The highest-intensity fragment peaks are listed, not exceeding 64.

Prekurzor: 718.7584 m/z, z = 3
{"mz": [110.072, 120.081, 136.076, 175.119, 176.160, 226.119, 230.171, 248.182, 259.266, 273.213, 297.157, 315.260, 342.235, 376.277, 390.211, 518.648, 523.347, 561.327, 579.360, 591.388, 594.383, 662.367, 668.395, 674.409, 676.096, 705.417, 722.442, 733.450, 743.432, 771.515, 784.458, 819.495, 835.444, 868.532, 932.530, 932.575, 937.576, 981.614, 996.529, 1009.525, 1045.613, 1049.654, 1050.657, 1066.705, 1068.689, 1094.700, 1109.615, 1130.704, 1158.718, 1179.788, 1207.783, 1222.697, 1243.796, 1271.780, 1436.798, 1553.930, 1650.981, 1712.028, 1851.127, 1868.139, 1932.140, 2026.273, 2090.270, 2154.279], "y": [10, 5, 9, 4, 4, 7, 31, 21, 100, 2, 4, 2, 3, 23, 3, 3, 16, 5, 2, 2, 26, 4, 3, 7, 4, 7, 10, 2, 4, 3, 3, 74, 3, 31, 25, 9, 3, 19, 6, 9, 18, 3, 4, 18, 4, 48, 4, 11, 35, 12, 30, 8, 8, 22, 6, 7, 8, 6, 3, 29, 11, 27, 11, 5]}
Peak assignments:
mz,ion
120.08,immonium F
230.17,cleaved tag
297.16,internal-PQA
376.28,y1
523.35,y2
594.38,y3
668.40,b7 2+
705.42,y4-NH3
722.44,y4
819.50,y5
932.53,b4-CH4SO
932.58,y6
996.53,b4
1045.61,b5-CH4SO
1109.62,b5
1222.70,b6
1271.78,b7-CH4SO
2154.28,prec
Assignment: [TMT6plex]-M[Oxidation]M[Oxidation]K[TMT6plex]DLLLPQAFK[TMT6plex] (0.99)
Modified residues: a TMT 6/10/11-plex tag on the N-terminus, oxidation on M1, oxidation on M2, a TMT 6/10/11-plex tag on K3 and a TMT 6/10/11-plex tag on K12
Precursor mass error: -1.3 ppm
Explained intensity: 35%
Bonds covered: 8 of 11
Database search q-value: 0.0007
Observed mass: 2153.253 Da

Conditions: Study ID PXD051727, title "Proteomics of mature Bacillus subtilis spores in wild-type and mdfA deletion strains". The biological material was derived from Bacillus subtilis PY79. The sample: strain: PY79; material: mature spores; extract: high pH reversed-phase peptide fraction; fraction: 7. The peptides come from proteins digested with trypsin. Data acquired on Orbitrap Fusion.